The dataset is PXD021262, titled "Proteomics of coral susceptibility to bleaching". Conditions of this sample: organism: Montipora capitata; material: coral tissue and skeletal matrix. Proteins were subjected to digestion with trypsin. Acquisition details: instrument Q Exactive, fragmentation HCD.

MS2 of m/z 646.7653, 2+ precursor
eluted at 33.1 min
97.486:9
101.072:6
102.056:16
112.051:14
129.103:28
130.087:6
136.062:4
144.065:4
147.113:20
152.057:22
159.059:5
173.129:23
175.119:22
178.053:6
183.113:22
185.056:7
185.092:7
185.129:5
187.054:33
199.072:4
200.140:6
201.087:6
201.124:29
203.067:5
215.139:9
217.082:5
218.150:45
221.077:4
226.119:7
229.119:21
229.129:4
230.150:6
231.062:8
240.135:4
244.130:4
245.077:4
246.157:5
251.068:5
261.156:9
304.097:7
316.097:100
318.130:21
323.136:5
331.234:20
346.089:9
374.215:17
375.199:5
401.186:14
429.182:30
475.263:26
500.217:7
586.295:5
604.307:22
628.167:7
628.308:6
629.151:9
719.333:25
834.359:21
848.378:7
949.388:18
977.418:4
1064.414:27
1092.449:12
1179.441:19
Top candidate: LDDDDDETGAAR [99%]
PTMs: none; Molecular formula: C49H77N15O26; Calculated monoisotopic mass: 1291.5164 Da; Precursor mass error: -0.3 ppm; Intensity explained: 32%; Bonds covered: 10 of 11; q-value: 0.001
Matched peaks: 102.056 [immonium E], 175.119 [y1], 201.124 [a2], 229.119 [b2], 229.129 [y2-NH3], 246.157 [y2], 346.089 [internal DDD], 374.215 [y4], 475.263 [y5], 586.295 [y6-H2O], 604.307 [y6], 719.333 [y7], 834.359 [y8], 949.388 [y9], 1064.414 [y10], 1179.441 [y11]